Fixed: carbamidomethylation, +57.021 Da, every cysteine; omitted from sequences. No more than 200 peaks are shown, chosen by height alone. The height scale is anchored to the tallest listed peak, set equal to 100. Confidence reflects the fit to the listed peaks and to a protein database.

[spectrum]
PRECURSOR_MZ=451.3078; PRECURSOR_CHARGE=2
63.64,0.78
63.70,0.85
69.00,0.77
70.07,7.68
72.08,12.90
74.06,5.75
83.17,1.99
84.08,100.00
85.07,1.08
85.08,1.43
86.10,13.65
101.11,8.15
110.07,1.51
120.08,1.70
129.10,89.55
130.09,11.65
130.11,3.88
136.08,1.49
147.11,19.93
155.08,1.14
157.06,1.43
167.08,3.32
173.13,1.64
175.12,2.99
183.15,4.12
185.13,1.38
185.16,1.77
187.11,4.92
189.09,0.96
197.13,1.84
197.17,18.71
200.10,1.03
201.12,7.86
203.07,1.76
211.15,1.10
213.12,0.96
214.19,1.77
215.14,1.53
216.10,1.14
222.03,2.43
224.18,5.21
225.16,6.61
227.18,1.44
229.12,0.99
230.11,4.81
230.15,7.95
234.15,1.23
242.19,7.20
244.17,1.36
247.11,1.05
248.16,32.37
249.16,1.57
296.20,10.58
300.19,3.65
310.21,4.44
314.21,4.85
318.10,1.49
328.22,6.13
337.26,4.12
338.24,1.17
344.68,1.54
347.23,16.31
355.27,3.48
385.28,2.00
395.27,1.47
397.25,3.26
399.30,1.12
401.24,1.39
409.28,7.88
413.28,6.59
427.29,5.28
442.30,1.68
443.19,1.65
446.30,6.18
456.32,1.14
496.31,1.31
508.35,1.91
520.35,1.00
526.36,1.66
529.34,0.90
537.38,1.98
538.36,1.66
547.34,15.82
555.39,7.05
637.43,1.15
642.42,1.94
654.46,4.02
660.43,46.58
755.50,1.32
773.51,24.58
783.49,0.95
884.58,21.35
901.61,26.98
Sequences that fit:
#1 KLLTVVTK | confident, 99%
Modifications: none
Monoisotopic mass: 900.6008 Da
Bonds covered: 7 of 7
Source protein: D-malate dehydrogenase (decarboxylating) (BJF96_g6587, A0A2J8BZI8)
Position in protein: 190-197
Neutral mass: 900.601 Da
Marked peaks: 84.08 = immonium K-NH3, 129.10 = y1-H2O, 660.43 = y6, 248.16 = y2, 901.61 = precursor, 773.51 = y7, 147.11 = y1, 347.23 = y3, 547.34 = y5, 86.10 = immonium L/I, 72.08 = immonium V, 130.09 = y1-NH3, 296.20 = internal-LTV-H2O, 101.11 = a1, 230.15 = y2-H2O, 201.12 = internal-TV, 242.19 = b2, 555.39 = b5, 225.16 = b2-NH3, 413.28 = internal-LTVV, 446.30 = y4, 328.22 = internal-LLT, 74.06 = immonium T, 427.29 = internal-LLTV, 224.18 = b2-H2O, 314.21 = internal-LTV, 310.21 = internal-LLT-H2O, 337.26 = b3-H2O, 654.46 = b6, 130.11 = y1-H2O+i, 300.19 = internal-TVV, 355.27 = b3, 537.38 = b5-H2O, 642.42 = y6-H2O, 214.19 = a2, 442.30 = precursor-H2O^2, 538.36 = b5-NH3, 173.13 = internal-TV-CO, 249.16 = y2+i, 215.14 = y4-NH3^2, 227.18 = internal-LL, 85.08 = immonium K-NH3+i, 401.24 = internal-TVVT, 755.50 = b7, 338.24 = b3-NH3, 637.43 = b6-NH3, 456.32 = b4, 529.34 = y5-H2O

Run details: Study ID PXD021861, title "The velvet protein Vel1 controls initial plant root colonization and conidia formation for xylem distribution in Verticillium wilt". The sample was prepared from Verticillium dahliae JR2. The sample: strain: JR2; material: mycelium; medium: potato dextrose medium; time: 72 h growth; extract: GFP-Trap affinity pull-down. Cleaved with trypsin. Run on Q Exactive HF. Peaks come from MaxQuant's processed lists, in which most multiply charged fragments are given as 1+.